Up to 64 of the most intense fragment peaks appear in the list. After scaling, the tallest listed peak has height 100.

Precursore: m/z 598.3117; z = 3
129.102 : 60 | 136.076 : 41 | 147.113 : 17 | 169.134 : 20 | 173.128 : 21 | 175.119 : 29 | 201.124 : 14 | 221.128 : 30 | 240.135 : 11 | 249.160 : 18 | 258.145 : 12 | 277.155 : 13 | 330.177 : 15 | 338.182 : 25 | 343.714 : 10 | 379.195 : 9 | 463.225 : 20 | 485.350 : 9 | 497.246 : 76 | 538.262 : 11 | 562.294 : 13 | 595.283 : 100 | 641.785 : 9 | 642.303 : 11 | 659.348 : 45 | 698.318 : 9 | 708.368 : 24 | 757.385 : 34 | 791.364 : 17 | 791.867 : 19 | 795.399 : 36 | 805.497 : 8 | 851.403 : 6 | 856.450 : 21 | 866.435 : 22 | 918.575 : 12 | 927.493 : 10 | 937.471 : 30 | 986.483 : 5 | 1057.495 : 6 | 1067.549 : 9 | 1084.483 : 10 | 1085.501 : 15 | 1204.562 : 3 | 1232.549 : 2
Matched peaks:
* 595.283 = y(5)
* 136.076 = imm(Y)
* 795.399 = y(7)
* 757.385 = b(7)
* 937.471 = y(9)
* 175.119 = y(1)
* 338.182 = y(2)
* 708.368 = y(6)
* 866.435 = y(8)
* 856.450 = b(8)
* 173.128 = internal-SL-CO
* 201.124 = internal-SL
* 258.145 = internal-SLG
* 240.135 = b(2)-NH3
* 538.262 = y(4)
* 927.493 = b(9)
* 379.195 = b(7) 2+
* 1067.549 = b(11)-H2O
Best candidate: KQSELNGVAASLGAEYR
Confidence: 99%
Precursor mass error: +1.0 ppm; Cleavages seen: 9 of 16; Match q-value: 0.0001; Protein match: DNA topoisomerase 2-binding protein 1 (Topbp1, Q6ZQF0); Protein positions: 921-937; Species: Mus musculus; Observed mass: 1791.913 Da; Residues whose order the peaks leave open: K1-G7, A14-E15
Probable second peptide in the scan: RGAPDPRVDDDSLGEFPVSNSR, charge 4, m/z 597.29; its peaks: y(4) 463.225, b(5) 497.246, y(5) 562.294, y(6) 659.348

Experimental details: Taxon: Mus musculus. Proteins were subjected to digestion with trypsin. Setup: Q Exactive HF-X, HCD.